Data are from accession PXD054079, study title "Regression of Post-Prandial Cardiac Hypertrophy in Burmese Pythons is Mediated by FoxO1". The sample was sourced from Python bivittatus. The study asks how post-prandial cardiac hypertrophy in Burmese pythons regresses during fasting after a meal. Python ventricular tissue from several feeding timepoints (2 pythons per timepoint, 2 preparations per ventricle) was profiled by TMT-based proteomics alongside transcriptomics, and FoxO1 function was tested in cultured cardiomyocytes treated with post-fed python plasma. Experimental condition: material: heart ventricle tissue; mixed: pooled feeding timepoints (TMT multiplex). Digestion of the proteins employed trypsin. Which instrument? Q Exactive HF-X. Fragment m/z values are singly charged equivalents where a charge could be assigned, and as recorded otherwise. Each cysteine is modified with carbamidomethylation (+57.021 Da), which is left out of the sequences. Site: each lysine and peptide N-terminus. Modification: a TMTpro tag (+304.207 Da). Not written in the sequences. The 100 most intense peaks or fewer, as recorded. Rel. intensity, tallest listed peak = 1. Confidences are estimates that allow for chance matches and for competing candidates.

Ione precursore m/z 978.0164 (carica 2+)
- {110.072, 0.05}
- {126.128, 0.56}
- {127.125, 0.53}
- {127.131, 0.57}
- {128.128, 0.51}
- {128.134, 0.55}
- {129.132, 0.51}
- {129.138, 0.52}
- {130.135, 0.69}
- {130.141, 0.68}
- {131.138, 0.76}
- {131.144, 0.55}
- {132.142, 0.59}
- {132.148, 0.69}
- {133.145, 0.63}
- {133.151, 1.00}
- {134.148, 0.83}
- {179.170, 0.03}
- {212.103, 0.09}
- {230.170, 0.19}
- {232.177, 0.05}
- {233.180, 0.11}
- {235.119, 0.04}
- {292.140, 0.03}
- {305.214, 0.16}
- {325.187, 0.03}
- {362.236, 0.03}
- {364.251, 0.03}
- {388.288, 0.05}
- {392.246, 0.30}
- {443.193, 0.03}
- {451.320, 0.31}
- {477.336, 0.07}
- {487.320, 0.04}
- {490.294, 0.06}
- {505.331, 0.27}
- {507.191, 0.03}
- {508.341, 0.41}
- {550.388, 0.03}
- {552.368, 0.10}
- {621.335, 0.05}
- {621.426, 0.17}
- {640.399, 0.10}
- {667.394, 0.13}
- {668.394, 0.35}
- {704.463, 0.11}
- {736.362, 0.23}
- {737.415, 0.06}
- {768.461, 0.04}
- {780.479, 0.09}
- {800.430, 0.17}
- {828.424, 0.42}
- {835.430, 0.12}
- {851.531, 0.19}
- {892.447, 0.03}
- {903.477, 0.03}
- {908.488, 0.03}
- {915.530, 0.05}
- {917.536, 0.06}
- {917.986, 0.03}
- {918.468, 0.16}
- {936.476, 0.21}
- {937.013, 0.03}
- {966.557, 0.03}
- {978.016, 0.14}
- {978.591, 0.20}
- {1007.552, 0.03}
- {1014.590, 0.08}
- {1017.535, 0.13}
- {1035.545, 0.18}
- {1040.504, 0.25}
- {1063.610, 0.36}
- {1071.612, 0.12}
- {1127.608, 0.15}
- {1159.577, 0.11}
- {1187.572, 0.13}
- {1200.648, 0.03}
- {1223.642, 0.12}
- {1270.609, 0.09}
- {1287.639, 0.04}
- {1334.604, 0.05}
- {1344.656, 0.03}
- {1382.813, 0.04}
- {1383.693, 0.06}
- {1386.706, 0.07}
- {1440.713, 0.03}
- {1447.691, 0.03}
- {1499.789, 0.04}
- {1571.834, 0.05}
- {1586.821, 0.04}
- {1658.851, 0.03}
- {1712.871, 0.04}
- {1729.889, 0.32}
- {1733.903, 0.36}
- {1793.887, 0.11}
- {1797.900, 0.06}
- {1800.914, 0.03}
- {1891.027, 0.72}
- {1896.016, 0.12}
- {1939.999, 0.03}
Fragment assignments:
| m/z | ion |
|---|---|
| 133.151 | reporter ion |
| 134.148 | reporter ion |
| 131.138 | reporter ion |
| 132.148 | reporter ion |
| 130.135 | reporter ion |
| 130.141 | reporter ion |
| 133.145 | reporter ion |
| 132.142 | reporter ion |
| 127.131 | reporter ion |
| 126.128 | reporter ion |
| 131.144 | reporter ion |
| 128.134 | reporter ion |
| 127.125 | reporter ion |
| 129.138 | reporter ion |
| 129.132 | reporter ion |
| 128.128 | reporter ion |
| 828.424 | b4 |
| 508.341 | y2 |
| 1063.610 | y7-64 |
| 668.394 | b3 |
| 451.320 | y1 |
| 392.246 | b1 |
| 505.331 | b2 |
| 1040.504 | b6 |
| 851.531 | y5-64 |
| 800.430 | a4 |
| 621.426 | y3 |
| 305.214 | tag ion |
| 1127.608 | y7 |
| 978.016 | parent^2 |
| 1187.572 | b7 |
| 1223.642 | y8-64 |
| 1159.577 | a7 |
| 704.463 | y4-64 |
| 640.399 | a3 |
| 1270.609 | y8-17 |
| 477.336 | a2 |
| 1386.706 | y9-64 |
| 1383.693 | b9-64 |
| 1334.604 | b8 |
| 915.530 | y5 |
| 768.461 | y4 |
| 487.320 | b2-18 |
| 1287.639 | y8 |
| 1499.789 | y10-64 |
| 364.251 | a1 |
| 1447.691 | b9 |
| 966.557 | y6-64 |
| 1440.713 | b10-64 |
| 507.191 | internal PDFM[Oxidation] |
Rank 1: SLYCPDFM[Oxidation]IGK
Estimated probability: 99%
Modifications: oxidation on M8
Elemental formula: C76[13C]14H141N15[15N]4O24S2
Calculated mass: 1954.0189 Da
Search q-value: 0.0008
Protein match: Cytochrome b-c1 complex subunit 2, mitochondrial (LOC103062051, A0A9F5IWR1)
Location: 190-200
Species: Python bivittatus
Measured neutral mass: 1954.018 Da
Order not shown by the fragments: P5-D6